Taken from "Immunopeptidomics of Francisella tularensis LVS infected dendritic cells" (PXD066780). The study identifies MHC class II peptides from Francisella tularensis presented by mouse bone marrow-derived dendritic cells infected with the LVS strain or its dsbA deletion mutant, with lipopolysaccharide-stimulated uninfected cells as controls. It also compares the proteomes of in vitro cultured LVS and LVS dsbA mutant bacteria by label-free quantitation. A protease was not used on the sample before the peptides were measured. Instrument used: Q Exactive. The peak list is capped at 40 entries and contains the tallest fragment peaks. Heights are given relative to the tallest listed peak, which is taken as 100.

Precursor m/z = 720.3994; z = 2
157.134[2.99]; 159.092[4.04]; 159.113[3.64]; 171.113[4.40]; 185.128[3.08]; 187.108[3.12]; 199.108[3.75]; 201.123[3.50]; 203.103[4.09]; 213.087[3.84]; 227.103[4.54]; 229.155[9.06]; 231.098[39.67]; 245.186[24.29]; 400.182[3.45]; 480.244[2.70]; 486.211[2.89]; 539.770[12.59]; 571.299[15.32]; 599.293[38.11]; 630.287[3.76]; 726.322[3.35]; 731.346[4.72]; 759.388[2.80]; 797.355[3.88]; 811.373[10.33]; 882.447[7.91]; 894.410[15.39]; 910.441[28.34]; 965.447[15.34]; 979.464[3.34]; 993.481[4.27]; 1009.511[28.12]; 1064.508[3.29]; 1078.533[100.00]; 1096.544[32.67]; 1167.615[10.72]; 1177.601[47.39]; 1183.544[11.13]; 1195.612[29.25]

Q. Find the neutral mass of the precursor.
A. By the relation M = (m/z − 1.00728) × 2, M is 1438.784 Da.

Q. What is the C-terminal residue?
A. L/I, that is, leucine or isoleucine.

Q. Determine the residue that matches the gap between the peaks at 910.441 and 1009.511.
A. The gap is 99.070, which matches valine (V), residue mass 99.068.

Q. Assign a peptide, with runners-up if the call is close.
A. IAYNHPDVVSVIL
Confidence: 99%

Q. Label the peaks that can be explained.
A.
mz,ion
245.186,y2 +IL
185.128,b2 +IA
599.293,b5 +YNH
811.373,b7 +PD
910.441,b8 +V
1009.511,b9 +V
1096.544,b10 +S
1195.612,b11 +V
1078.533,b10-H2O
539.770,b10-H2O²⁺
1177.601,b11-H2O
157.134,a2
571.299,a5
882.447,a8
1167.615,a11
159.113,VS-CO internal
187.108,VS internal
213.087,PD internal
486.211,AYNH internal

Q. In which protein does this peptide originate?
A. Rabankyrin-5 (Ankfy1, Q810B6, Mus musculus), residues 551 to 563.

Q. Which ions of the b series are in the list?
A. b2, b5, b7, b8, b9, b10 and b11.

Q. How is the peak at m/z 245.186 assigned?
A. The peak at m/z 245.186 is the ion y2, which here means the last 2 residues (IL), charge 1+.